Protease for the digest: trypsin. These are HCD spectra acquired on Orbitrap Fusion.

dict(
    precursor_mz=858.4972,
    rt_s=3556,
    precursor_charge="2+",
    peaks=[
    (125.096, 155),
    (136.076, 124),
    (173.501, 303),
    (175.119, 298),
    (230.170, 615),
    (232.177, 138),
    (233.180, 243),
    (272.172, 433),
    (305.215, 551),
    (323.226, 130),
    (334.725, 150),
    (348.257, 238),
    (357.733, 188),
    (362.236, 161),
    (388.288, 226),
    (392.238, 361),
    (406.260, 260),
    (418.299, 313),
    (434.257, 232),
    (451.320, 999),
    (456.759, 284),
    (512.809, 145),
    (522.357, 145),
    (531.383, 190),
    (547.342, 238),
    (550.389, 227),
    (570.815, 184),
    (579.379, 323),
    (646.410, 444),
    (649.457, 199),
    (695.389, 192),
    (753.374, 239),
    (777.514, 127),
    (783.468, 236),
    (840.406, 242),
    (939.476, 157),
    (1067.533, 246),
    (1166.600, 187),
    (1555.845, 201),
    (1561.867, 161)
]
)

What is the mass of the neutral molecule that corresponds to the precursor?
Multiplying (m/z − 1.00728) by 2 gives a neutral mass of 1714.980 Da.

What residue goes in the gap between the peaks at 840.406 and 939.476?
gap=99.070; residue=valine (V); residue mass=99.068

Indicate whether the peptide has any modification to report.
Yes, report a TMTpro tag on the N-terminus and a TMTpro tag on K10.

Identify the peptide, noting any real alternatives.
[TMTpro]-GFEDSVQVVK[TMTpro] (99%)

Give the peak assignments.
| m/z | ion |
|---|---|
| 451.320 | y(1) |
| 305.215 | intact tag |
| 1067.533 | b(7) |
| 840.406 | b(5) |
| 753.374 | b(4) |
| 550.389 | y(2) |
| 649.457 | y(3) |
| 1166.600 | b(8) |
| 362.236 | b(1) |
| 939.476 | b(6) |
| 777.514 | y(4) |

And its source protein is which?
Similar to human chromosome 5 open reading frame 15 (C10h5orf15, D3ZQ77), residues 194 to 203.

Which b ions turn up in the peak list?
b1, b4, b5, b6, b7 and b8.

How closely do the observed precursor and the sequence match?
The calculated m/z comes out at 858.4948, for an error of +2.8 ppm.

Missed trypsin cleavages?
No missed sites.